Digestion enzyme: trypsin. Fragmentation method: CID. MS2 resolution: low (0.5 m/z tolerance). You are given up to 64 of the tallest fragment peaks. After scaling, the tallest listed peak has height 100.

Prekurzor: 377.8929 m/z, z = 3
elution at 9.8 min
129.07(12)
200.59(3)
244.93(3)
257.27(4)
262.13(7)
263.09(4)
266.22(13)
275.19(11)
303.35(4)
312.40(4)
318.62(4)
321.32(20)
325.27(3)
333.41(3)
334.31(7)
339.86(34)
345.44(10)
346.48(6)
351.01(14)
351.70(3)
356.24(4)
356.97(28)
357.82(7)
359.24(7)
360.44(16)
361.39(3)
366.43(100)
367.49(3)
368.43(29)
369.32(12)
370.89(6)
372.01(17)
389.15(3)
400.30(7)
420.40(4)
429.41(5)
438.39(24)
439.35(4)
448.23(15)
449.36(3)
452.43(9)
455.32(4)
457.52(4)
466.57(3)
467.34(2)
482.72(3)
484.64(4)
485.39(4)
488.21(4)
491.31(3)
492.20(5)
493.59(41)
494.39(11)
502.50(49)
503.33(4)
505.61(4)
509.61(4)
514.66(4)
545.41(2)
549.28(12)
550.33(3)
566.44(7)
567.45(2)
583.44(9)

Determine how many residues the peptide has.
9 amino acid residues.

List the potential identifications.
{"KQVVKTWSR": "99%"}

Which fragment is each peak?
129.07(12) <b2^2>
200.59(3) <?>
244.93(3) <?>
257.27(4) <b2>
262.13(7) <y2>
263.09(4) <?>
266.22(13) <y4-H2O^2>
275.19(11) <y4^2>
303.35(4) <?>
312.40(4) <?>
318.62(4) <?>
321.32(20) <?>
325.27(3) <?>
333.41(3) <?>
334.31(7) <?>
339.86(34) <?>
345.44(10) <?>
346.48(6) <?>
351.01(14) <?>
351.70(3) <?>
356.24(4) <b3>
356.97(28) <?>
357.82(7) <?>
359.24(7) <?>
360.44(16) <?>
361.39(3) <?>
366.43(100) <?>
367.49(3) <?>
368.43(29) <?>
369.32(12) <?>
370.89(6) <?>
372.01(17) <precursor-H2O^3>
389.15(3) <?>
400.30(7) <?>
420.40(4) <?>
429.41(5) <?>
438.39(24) <y7^2>
439.35(4) <?>
448.23(15) <y3>
449.36(3) <y3 isotope>
452.43(9) <?>
455.32(4) <b4>
457.52(4) <?>
466.57(3) <?>
467.34(2) <?>
482.72(3) <?>
484.64(4) <?>
485.39(4) <?>
488.21(4) <?>
491.31(3) <?>
492.20(5) <?>
493.59(41) <?>
494.39(11) <?>
502.50(49) <y8^2>
503.33(4) <?>
505.61(4) <?>
509.61(4) <?>
514.66(4) <?>
545.41(2) <?>
549.28(12) <y4>
550.33(3) <y4 isotope>
566.44(7) <?>
567.45(2) <?>
583.44(9) <b5>